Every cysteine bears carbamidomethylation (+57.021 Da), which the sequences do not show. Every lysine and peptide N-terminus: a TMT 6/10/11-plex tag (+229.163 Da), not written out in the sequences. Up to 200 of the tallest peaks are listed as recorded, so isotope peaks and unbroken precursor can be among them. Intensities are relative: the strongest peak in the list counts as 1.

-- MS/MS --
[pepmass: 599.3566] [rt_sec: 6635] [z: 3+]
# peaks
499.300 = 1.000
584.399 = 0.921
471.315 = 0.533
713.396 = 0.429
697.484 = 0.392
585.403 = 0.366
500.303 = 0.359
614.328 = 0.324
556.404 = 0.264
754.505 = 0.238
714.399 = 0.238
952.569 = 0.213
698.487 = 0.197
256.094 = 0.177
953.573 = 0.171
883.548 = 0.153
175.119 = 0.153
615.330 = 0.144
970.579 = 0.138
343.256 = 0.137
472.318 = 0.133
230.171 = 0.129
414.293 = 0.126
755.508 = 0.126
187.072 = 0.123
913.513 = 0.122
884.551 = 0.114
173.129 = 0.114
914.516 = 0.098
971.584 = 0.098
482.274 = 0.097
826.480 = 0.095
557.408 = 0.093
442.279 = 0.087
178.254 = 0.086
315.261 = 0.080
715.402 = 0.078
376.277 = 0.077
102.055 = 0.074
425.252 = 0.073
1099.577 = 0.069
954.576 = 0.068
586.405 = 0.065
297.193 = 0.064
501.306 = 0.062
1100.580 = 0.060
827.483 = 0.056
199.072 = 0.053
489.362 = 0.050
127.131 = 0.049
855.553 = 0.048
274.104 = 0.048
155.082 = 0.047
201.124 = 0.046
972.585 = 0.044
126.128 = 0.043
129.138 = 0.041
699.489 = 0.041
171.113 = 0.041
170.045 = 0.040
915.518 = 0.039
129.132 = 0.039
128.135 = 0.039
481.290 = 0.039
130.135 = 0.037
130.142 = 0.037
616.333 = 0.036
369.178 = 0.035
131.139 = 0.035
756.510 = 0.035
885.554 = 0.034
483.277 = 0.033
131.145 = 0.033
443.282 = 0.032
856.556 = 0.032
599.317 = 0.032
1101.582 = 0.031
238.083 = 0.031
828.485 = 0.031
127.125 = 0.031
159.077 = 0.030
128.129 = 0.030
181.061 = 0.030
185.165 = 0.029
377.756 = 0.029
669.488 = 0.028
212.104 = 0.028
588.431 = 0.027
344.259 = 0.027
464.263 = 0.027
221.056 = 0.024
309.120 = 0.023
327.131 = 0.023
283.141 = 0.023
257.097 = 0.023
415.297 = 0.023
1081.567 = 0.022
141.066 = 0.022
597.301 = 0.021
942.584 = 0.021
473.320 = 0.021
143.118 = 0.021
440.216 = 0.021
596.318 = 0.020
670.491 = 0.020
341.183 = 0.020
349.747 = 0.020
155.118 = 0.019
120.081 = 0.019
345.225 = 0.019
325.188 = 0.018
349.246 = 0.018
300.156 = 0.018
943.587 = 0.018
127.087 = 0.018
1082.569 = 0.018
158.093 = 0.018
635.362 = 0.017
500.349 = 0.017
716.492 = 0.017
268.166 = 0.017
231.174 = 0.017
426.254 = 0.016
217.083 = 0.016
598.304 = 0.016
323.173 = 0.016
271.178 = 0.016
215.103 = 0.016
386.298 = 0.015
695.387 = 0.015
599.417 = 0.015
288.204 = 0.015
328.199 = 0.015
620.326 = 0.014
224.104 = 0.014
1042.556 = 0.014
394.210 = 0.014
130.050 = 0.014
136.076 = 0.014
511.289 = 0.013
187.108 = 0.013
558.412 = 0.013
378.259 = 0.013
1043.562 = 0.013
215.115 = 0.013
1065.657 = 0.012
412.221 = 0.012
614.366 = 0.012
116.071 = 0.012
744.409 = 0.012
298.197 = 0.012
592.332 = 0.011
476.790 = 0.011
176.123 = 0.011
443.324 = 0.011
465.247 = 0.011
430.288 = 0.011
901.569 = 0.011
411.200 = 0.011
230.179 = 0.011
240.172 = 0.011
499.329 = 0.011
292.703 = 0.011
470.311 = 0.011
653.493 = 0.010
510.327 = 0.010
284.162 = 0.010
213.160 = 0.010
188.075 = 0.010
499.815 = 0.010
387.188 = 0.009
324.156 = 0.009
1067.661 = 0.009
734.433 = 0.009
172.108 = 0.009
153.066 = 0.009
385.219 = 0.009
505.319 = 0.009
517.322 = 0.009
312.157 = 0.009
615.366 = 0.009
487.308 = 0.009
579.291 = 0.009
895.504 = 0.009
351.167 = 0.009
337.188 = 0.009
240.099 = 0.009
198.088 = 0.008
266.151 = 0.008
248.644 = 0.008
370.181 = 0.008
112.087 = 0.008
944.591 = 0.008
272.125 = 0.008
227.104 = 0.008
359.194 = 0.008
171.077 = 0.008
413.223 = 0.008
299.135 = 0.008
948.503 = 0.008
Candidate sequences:
#1 IAGIIGESIVDGPGIR (very strong, 99%)
Mods: only the fixed ones
Elemental formula: C77[13C]4H139N20[15N]O24
Theoretical neutral mass: 1795.0406 Da
Matched intensity: 89%
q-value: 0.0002
Protein: Anaerobic ribonucleoside-triphosphate reductase-activating protein (Dhaf_0350, B8G1P4)
Protein positions: 8-23
Taxon: Desulfitobacterium hafniense
Residues the ladder does not order: none
Labelled peaks: 102.06: imm E, 112.09: imm R-NH3, 126.13: tag reporter, 127.09: internal-GP-CO, 127.13: tag reporter, 127.13: tag reporter, 128.13: tag reporter, 128.14: tag reporter, 129.13: tag reporter, 129.14: tag reporter, 130.14: tag reporter, 130.14: tag reporter, 131.14: tag reporter, 131.15: tag reporter, 143.12: internal-GI-CO, 155.08: internal-GP, 158.09: y1-NH3, 159.08: internal-GE-CO, 171.11: internal-GI, 173.13: internal-SI-CO, 175.12: y1, 176.12: y1+i, 185.17: internal-IV-CO, 187.07: internal-GE, 187.11: internal-VD-CO, 188.08: internal-GE+i, 199.07: internal-ES-H2O, 201.12: internal-SI, 212.10: internal-GPG, 213.16: internal-IV, 215.10: internal-VD, 217.08: internal-ES, 230.17: tag ion, 231.17: tag ion+i, 256.09: internal-GES-H2O, 257.10: internal-GES-H2O+i, 268.17: internal-PGI, 271.18: y2-NH3, 272.13: internal-VDG, 274.10: internal-GES, 288.20: y2, 300.16: internal-IGE, 315.26: a1, 325.19: internal-GPGI, 327.13: internal-DGPG, 328.20: y3-NH3, 343.26: b1, 344.26: b1+i, 345.23: y3, 369.18: internal-VDGP, 370.18: internal-VDGP+i, 386.30: a2, 387.19: internal-IGES, 414.29: b2, 415.30: b2+i, 425.25: y4-NH3, 426.25: y4-NH3+i, 442.28: y4, 443.28: y4+i, 443.32: a3, 471.32: b3, 472.32: b3+i, 473.32: b3+2i, 482.27: y5-NH3, 483.28: y5-NH3+i, 499.30: y5, 500.30: y5+i, 501.31: y5+2i, 556.40: a4, 557.41: a4+i, 558.41: a4+2i, 584.40: b4, 585.40: b4+i, 586.41: b4+2i, 596.32: y6-H2O, 597.30: y6-NH3, 598.30: y6-NH3+i, 614.33: y6, 615.33: y6+i, 616.33: y6+2i, 669.49: a5, 670.49: a5+i, 695.39: y7-H2O, 697.48: b5, 698.49: b5+i, 699.49: b5+2i, 713.40: y7, 714.40: y7+i, 715.40: y7+2i, 754.51: b6, 755.51: b6+i, 756.51: b6+2i, 826.48: y8, 827.48: y8+i, 828.49: y8+2i, 855.55: a7, 856.56: a7+i, 883.55: b7, 884.55: b7+i, 885.55: b7+2i, 895.50: y9-H2O, 913.51: y9, 914.52: y9+i, 915.52: y9+2i, 942.58: a8, 943.59: a8+i, 944.59: a8+2i, 952.57: b8-H2O, 953.57: b8-H2O+i, 954.58: b8-H2O+2i, 970.58: b8, 971.58: b8+i, 972.59: b8+2i, 1042.56: y10, 1043.56: y10+i, 1065.66: b9-H2O, 1081.57: y11-H2O, 1082.57: y11-H2O+i, 1099.58: y11, 1100.58: y11+i, 1101.58: y11+2i

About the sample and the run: The sample comes from Desulfitobacterium hafniense DCB-2. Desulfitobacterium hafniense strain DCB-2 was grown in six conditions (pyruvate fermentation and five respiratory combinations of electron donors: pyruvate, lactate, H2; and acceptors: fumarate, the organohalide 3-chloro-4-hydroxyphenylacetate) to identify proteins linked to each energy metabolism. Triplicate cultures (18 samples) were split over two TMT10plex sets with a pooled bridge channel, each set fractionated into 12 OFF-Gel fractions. The sample: strain: DCB-2; material: cells; extract: OFF-Gel peptide fraction; fraction: 02. Proteins were subjected to digestion with trypsin. Instrument used: Orbitrap Fusion Lumos. Fragmentation used: HCD.